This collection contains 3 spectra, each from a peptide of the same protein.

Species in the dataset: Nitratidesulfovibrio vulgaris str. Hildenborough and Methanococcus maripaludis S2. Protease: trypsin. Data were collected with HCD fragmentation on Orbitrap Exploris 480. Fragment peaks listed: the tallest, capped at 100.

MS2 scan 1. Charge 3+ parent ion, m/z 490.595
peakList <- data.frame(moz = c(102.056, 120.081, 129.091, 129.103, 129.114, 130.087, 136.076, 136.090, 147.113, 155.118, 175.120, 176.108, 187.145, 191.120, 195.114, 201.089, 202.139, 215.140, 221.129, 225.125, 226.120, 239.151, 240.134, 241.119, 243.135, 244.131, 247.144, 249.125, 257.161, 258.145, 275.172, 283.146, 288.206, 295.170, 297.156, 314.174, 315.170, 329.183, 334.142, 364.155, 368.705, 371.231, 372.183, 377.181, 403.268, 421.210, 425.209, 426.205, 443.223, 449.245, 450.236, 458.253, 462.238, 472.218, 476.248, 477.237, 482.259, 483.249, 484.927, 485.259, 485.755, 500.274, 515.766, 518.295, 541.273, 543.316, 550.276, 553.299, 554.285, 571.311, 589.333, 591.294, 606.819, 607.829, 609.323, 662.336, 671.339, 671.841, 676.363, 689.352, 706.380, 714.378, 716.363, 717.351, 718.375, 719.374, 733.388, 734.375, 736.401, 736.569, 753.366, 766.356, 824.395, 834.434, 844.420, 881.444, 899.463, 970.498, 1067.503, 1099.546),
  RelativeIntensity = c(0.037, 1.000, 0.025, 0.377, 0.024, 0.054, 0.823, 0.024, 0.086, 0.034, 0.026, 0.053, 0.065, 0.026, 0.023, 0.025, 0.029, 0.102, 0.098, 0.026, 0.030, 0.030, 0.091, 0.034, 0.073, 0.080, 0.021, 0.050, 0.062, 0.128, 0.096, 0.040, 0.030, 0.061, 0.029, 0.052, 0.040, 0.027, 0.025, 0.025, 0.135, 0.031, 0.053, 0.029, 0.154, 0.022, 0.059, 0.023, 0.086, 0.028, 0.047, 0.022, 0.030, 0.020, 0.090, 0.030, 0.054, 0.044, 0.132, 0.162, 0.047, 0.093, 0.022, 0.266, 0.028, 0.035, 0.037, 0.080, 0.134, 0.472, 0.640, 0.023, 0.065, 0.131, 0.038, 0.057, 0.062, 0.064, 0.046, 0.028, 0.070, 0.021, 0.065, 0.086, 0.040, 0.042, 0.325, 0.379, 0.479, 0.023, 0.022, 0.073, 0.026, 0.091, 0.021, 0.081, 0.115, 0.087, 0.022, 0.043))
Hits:
* KELEAYFADKQK	secure
Explained peaks: 120.081 imm F, 136.076 imm Y, 589.333 y5, 736.401 y6, 571.311 b5, 734.375 b6, 129.103 y1-H2O, 518.295 y4, 403.268 y3, 368.705 y6(2+), 554.285 b5-NH3, 258.145 b2, 899.463 y7, 215.140 internal EL-CO, 275.172 y2, 500.274 b4, 240.134 b2-H2O, 970.498 y8, 147.113 y1, 717.351 b6-NH3, 443.223 internal ADKQ, 881.444 b7, 553.299 b5-H2O, 244.131 internal DK, 243.135 internal EL, 706.380 a6, 606.819 y10(2+), 716.363 b6-H2O, 671.841 y11(2+) isotope, 671.339 y11(2+), 257.161 y2-H2O, 295.170 y5(2+), 662.336 b11(2+), 130.087 y1-NH3, 482.259 b4-H2O, 314.174 internal LEA, 485.755 y8(2+), 450.236 y7(2+), 483.249 b4-NH3, 1099.546 y9, 719.374 y6-NH3, 315.170 internal ADK, 102.056 imm E, 550.276 y9(2+), 543.316 a5, 241.119 b2-NH3, 371.231 b3, 462.238 internal FADK, 477.237 y8-NH3(2+), 202.139 y3(2+), 541.273 y9-H2O(2+), 225.125 internal EL-H2O, 334.142 internal FAD, 201.089 internal EA, 1067.503 b9
Looks chimeric with: FTGSIVSDR, charge 2, m/z 491.26; its peaks: 175.120 y1, 249.125 b2, 377.181 y3, 476.248 y4, 676.363 y6, 733.388 y7, 834.434 y8

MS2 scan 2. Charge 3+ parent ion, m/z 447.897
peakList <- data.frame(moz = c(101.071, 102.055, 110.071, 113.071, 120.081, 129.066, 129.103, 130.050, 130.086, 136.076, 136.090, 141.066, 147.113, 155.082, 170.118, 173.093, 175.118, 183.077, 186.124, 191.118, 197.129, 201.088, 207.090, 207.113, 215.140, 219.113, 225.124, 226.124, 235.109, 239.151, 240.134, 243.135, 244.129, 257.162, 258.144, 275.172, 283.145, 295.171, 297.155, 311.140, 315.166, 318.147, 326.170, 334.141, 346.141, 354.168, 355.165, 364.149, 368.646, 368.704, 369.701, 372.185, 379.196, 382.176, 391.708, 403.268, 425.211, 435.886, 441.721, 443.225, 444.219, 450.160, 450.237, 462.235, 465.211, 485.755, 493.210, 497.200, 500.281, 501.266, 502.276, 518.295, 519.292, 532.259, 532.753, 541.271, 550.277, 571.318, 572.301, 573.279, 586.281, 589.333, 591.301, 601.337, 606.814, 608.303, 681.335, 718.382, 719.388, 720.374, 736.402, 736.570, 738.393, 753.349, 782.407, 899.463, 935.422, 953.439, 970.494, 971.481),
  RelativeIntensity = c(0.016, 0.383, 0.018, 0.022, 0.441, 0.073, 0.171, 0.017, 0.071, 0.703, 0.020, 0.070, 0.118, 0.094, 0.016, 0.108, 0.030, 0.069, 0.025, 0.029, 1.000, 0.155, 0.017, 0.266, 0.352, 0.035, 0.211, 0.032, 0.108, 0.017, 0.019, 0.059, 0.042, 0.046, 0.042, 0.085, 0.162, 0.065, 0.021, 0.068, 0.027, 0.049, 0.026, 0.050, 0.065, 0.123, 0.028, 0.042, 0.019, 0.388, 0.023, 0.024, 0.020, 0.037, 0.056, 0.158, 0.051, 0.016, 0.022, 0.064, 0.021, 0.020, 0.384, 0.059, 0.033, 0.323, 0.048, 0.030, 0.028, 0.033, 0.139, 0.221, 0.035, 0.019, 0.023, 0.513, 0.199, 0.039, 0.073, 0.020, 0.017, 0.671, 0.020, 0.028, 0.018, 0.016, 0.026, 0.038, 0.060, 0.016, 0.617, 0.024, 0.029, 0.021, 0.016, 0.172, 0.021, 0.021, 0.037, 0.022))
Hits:
* ELEAYFADKQK	secure
Explained peaks: 136.076 imm Y, 589.333 y5, 736.402 y6, 541.271 y9-H2O(2+), 120.081 imm F, 368.704 y6(2+), 450.237 y7(2+), 102.055 a1, 215.140 a2, 485.755 y8(2+), 207.113 internal AY-CO, 518.295 y4, 225.124 b2-H2O, 550.277 y9(2+), 899.463 y7, 129.103 y1-H2O, 283.145 internal YF-CO, 403.268 y3, 201.088 internal EA, 354.168 b3-H2O, 147.113 y1, 235.109 internal AY, 173.093 internal EA-CO, 275.172 y2, 572.301 y5-NH3, 130.086 y1-NH3, 183.077 internal EA-H2O, 311.140 internal YF, 346.141 internal EAY-H2O, 295.171 y5(2+), 443.225 internal ADKQ, 243.135 b2, 462.235 internal FADK, 334.141 internal FAD, 257.162 y2-H2O, 244.129 internal DK, 258.144 y2-NH3, 364.149 internal EAY, 571.318 y5-H2O, 382.176 internal AYF, 970.494 y8, 219.113 internal FA, 501.266 y4-NH3, 191.118 internal FA-CO, 500.281 y4-H2O, 315.166 internal ADK, 441.721 y7-NH3(2+), 753.349 b6, 606.814 y10(2+), 101.071 imm Q

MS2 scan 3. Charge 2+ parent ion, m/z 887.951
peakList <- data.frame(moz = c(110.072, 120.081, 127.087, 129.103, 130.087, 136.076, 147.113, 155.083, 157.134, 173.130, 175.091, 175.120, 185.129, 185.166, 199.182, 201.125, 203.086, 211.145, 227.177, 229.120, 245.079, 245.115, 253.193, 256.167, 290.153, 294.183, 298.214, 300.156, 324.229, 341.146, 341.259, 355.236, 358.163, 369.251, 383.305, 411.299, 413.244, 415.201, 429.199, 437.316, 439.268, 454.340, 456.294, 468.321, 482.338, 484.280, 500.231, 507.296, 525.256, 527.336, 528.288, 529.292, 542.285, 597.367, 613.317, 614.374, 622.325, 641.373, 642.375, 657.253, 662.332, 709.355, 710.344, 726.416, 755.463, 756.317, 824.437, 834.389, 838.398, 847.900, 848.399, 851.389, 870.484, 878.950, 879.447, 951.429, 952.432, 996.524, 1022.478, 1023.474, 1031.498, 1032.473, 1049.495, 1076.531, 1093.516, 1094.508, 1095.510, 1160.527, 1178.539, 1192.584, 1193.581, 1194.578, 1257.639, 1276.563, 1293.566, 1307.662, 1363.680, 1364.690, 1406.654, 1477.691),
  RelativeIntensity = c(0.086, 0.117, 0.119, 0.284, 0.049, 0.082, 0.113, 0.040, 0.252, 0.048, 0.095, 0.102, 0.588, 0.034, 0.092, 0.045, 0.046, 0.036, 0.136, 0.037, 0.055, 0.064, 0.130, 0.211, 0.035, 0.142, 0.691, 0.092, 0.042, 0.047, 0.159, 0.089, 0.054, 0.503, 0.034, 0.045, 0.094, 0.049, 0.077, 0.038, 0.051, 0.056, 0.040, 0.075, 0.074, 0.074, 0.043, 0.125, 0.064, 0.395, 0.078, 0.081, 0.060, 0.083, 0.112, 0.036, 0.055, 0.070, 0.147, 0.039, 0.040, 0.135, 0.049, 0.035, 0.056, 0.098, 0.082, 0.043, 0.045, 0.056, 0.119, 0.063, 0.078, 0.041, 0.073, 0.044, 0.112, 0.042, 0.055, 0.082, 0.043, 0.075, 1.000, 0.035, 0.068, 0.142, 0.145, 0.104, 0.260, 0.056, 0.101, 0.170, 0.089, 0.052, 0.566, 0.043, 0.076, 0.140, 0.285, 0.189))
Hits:
* LALALDEPNESDNVFK	secure
Explained peaks: 1049.495 y9, 298.214 b3, 185.129 b2, 1293.566 y11, 369.251 b4, 1406.654 y12, 129.103 y1-H2O, 1178.539 y10, 157.134 a2, 256.167 internal ALA, 1477.691 y13, 341.259 a4, 294.183 y2, 709.355 y6, 507.296 y4, 120.081 imm F, 147.113 y1, 1160.527 y10-H2O, 413.244 internal LALD, 300.156 internal ALD, 597.367 b6, 429.199 internal ALDE, 1032.473 y9-NH3, 482.338 b5, 879.447 parent-H2O(2+) isotope, 525.256 y9(2+), 454.340 a5, 622.325 y5, 245.079 internal DE, 358.163 internal LDE, 130.087 y1-NH3, 341.146 internal EPN, 838.398 y7, 201.125 internal LD-CO, 878.950 parent-H2O(2+), 657.253 internal PNESDN, 229.120 internal LD
Looks chimeric with: LIAIGIVAATGDETATEK, charge 2, m/z 886.99; its peaks: 227.177 b2, 411.299 b4, 468.321 b5, 951.429 y9, 1192.584 y12

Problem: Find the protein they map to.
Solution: HesB family selenoprotein (DVU_1382, Q72CA2, Nitratidesulfovibrio vulgaris).

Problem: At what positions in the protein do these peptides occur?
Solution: KELEAYFADKQK (10-21), ELEAYFADKQK (11-21), LALALDEPNESDNVFK (38-53).

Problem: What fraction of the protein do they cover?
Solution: 28 of the 107 residues, or 26%.